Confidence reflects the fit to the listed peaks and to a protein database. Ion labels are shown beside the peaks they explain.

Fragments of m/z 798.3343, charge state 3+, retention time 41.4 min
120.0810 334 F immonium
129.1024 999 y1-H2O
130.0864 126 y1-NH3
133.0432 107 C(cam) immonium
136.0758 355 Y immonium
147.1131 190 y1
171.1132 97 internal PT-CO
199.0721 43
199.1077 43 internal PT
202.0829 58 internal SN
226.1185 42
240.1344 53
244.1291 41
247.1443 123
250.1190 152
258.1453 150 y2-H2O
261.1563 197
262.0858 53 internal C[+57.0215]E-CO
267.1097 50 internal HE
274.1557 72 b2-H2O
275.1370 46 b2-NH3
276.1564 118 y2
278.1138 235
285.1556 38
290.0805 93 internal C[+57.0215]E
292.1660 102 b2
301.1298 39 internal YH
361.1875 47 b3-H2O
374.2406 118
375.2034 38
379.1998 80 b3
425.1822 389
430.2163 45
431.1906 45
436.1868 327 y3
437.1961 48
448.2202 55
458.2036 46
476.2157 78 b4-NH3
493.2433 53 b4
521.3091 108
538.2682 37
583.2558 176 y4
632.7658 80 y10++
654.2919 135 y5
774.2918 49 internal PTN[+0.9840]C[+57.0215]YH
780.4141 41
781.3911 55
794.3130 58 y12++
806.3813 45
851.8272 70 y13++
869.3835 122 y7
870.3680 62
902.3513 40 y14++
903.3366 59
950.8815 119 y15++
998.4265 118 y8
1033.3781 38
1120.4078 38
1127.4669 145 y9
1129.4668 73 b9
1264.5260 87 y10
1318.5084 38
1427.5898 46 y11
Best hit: KYSNPTN[+0.9840]C[+57.0215]YHEESQAFC[+57.0215]EK
Reliability: very strong, 99%
Formula: C101H145N27O37S2; Monoisotopic mass: 2391.9736 Da; Matched intensity: 69%; Neutral mass: 2391.981 Da

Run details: Protein cleavage by trypsin. These are HCD spectra acquired on Q Exactive.